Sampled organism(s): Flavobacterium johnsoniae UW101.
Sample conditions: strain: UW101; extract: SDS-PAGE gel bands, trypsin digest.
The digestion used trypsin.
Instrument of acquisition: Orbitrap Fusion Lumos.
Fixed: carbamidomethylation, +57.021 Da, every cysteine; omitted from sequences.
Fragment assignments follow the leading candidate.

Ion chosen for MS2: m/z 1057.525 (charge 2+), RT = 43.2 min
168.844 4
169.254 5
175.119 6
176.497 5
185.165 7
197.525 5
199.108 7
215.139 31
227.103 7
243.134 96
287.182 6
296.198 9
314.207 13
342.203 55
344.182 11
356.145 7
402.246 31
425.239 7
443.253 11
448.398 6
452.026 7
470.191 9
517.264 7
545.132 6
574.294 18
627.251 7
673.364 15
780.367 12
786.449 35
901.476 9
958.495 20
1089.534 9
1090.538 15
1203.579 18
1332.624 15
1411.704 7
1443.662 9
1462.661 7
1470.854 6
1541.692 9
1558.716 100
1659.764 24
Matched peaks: 175.12 y1, 402.25 y3, 574.29 y5, 673.36 y6, 786.45 y7, 901.48 y8, 958.50 y9, 1089.53 y10, 1203.58 y11, 1332.62 y12, 1558.72 y14, 1659.76 y15, 243.13 b2, 342.20 b3, 1443.66 y13-H2O, 1541.69 y14-NH3, 215.14 a2, 314.21 a3, 199.11 TP internal, 227.10 PE internal, 356.15 PEE internal, 443.25 EVIT internal, 470.19 PEEN internal
Leading candidate: IEVITPEENMGDIVGDLNR (0.99)
Mods: none
Elemental formula: C89H148N24O33S
Calculated mass: 2113.0361 Da
Explained intensity: 80%
Bonds covered: 14 of 18
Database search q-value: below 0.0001
Protein match: Elongation factor G (fusA, A5FMY3)
Stretches of unproven order: I1-E2, P6-E7, G15-D16, L17-N18